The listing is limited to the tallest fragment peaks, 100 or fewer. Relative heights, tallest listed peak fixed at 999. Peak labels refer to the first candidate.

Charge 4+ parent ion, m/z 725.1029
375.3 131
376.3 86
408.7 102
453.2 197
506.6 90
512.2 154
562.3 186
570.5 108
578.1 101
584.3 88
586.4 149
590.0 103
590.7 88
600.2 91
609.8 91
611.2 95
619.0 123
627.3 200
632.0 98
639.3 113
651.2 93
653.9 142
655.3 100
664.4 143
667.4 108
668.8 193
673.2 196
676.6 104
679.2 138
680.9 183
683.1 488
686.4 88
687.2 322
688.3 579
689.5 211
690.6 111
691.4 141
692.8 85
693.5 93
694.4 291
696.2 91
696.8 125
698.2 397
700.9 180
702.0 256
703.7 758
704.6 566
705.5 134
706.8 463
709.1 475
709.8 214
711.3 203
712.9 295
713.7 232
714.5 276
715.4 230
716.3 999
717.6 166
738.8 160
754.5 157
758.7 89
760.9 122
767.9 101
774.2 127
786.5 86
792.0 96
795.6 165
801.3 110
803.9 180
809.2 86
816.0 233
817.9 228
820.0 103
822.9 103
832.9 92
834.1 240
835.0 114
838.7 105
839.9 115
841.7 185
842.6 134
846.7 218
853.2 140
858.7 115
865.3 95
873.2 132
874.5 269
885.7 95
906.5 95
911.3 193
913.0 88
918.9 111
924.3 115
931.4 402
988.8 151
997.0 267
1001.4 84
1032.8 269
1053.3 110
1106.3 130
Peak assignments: 931.4 (y15 2+), 687.2 (b4), 874.5 (y14 2+), 997.0 (y16 2+), 817.9 (y13 2+), 627.3 (y5), 512.2 (y4), 586.4 (b3), 375.3 (y3), 918.9 (b13 2+)
Suggested sequence: [+229.1629]-NIETFAMNIC[+57.0215]EHFLSSFN[+0.9840]HVTR - secure
Mods: a TMT 6/10/11-plex tag on the N-terminus, carbamidomethylation on C10 and deamidation on N18
Formula: C125[13C]4H194N33[15N]O38S2
Bond coverage: 10 of 21
Protein: Uricase (Uox, P25688)
Organism: Mus musculus
Measured neutral mass: 2896.382 Da
Residues the ladder does not order: N1-E3, F5-A6, C10-F13, L14-F17, V20-R22

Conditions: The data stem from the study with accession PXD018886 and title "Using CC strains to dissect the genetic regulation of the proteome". organism=Mus musculus. Liver lysed in urea/EPPS, reduced, alkylated, Lys-C/trypsin digested, TMT11plex labelled with pooled reference channel, basic pH reversed-phase fractionation (12 of 24 fractions), nanoLC on Accucore C18, Orbitrap Fusion Lumos SPS-MS3. Sample details: material: liver; strain: Collaborative Cross inbred strains (mixed); mixed: 10 Collaborative Cross mice of both sexes plus pooled reference channel. Protein digestion was performed with trypsin. Instrument: Orbitrap Fusion Lumos (fragmentation by CID). Fragment tolerance: 0.5 m/z.